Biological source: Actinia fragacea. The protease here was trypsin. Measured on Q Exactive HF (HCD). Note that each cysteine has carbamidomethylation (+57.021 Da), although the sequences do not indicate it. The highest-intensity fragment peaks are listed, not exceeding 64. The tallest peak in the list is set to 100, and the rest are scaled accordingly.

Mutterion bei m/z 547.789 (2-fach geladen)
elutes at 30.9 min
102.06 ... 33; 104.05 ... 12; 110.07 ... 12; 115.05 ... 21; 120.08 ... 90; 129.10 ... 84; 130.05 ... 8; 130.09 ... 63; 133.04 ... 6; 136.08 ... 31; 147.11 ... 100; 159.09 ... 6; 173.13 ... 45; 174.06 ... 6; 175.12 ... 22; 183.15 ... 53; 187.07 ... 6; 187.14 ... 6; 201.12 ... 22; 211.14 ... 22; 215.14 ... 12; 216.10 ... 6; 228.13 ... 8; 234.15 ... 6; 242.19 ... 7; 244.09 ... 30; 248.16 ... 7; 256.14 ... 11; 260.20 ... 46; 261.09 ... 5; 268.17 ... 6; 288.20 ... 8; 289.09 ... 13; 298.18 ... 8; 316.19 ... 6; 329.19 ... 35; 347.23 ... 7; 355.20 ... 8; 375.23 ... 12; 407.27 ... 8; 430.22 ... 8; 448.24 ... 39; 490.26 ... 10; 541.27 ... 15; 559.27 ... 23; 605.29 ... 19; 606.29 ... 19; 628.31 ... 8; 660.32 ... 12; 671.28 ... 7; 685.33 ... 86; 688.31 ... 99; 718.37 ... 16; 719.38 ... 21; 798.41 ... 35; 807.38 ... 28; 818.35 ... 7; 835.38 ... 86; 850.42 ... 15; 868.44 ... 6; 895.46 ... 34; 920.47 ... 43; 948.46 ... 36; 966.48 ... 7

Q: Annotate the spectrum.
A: 147.11 = y1 | 260.20 = y2 | 407.27 = y3 | 430.22 = b3 | 559.27 = b4 | 688.31 = b5 | 835.38 = b6 | 948.46 = b7 | 129.10 = y1-H2O | 130.09 = y1-NH3 | 242.19 = y2-H2O | 671.28 = b5-NH3 | 818.35 = b6-NH3 | 660.32 = a5 | 807.38 = a6 | 920.47 = a7 | 102.06 = imm E | 120.08 = imm F | 133.04 = imm C(cam)

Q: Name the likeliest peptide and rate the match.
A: RCLEEFLK
Confidence: secure, 99%

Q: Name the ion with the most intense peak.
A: m/z 147.11 is due to y1, that is, the last residue (K), charge 1+.

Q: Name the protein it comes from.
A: Calcyphosin-like protein (LOC116299150, A0A6P8ICR7, Actinia tenebrosa), residues 155 to 162.

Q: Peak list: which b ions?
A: b3, b4, b5, b6 and b7.

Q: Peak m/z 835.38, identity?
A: m/z 835.38 is identified as b6, representing the first 6 residues (RCLEEF), charge 1+.